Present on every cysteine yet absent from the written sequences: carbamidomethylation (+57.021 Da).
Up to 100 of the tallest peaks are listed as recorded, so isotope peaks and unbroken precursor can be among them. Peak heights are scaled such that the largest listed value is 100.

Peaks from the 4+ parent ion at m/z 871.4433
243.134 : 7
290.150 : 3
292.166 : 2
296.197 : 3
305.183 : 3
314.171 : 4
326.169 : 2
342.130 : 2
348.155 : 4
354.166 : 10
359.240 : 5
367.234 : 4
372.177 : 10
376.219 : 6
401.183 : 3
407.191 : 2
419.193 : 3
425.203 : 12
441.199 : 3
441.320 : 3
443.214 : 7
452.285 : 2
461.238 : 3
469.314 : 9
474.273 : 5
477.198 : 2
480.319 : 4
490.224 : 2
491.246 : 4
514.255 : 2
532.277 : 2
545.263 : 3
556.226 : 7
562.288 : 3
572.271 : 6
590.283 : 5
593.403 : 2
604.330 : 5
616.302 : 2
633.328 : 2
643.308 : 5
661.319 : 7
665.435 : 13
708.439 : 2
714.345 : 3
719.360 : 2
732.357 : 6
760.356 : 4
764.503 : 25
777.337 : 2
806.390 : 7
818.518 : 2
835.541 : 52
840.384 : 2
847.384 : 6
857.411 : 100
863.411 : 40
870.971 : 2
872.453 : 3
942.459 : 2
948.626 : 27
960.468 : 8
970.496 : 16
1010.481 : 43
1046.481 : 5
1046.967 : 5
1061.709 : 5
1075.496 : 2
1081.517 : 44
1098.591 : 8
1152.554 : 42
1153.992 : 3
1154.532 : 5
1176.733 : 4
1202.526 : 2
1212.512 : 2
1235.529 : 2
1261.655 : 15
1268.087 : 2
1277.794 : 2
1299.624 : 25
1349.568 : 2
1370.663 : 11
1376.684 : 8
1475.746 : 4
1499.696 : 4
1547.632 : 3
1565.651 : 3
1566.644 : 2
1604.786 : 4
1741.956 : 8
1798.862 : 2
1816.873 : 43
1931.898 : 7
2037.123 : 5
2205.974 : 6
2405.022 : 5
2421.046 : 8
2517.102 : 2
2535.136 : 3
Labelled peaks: int YK = 292.166 | int PVV = 296.197 | int PDE = 342.130 | y3+ = 359.240 | int PVVA = 367.234 | int DYK = 407.191 | int PDEV = 441.199 | a4+ = 441.320 | b4-NH3+ = 452.285 | b4+ = 469.314 | y4+ = 474.273 | int PVVAI = 480.319 | int PDEVD = 556.226 | y5-NH3+ = 572.271 | int PVVAIL = 593.403 | b6+ = 665.435 | y7+ = 760.356 | b7+ = 764.503 | b8-NH3+ = 818.518 | b8+ = 835.541 | y8-NH3+ = 840.384 | y8+ = 857.411 | b9+ = 948.626 | y9+ = 970.496 | b10+ = 1061.709 | y10+ = 1098.591 | b11+ = 1176.733 | y21-H2O++ = 1202.526 | y11+ = 1261.655 | b12+ = 1277.794 | y12+ = 1376.684 | y13+ = 1475.746 | y14+ = 1604.786 | y16-H2O+ = 1798.862 | y16+ = 1816.873 | y17+ = 1931.898 | y19+ = 2205.974 | y21-NH3+ = 2405.022 | y22-H2O+ = 2517.102 | y22+ = 2535.136
Peptide call: KLNIPVVAILDTNCDPDEVDYKIPGNDDAIR
How sure: firm
Mods: only the fixed ones
Chemical formula: C151H244N40O52S
Monoisotopic mass: 3481.7399 Da
Intensity explained: 49%
Bond coverage: 20 of 30
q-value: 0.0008
Source protein: Small ribosomal subunit protein uS2 (rpsB, A0ABY3Z2H7)
Location: 179-209

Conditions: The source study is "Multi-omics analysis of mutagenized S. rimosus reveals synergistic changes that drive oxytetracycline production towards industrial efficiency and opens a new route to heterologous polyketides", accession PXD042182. organism=Streptomyces rimosus subsp. rimosus. Sample conditions: material: cells. Peptides were generated by digestion with trypsin. Mass spectrometer used: Q Exactive HF. Where isotope peaks gave a fragment's charge, it was converted to its singly charged m/z.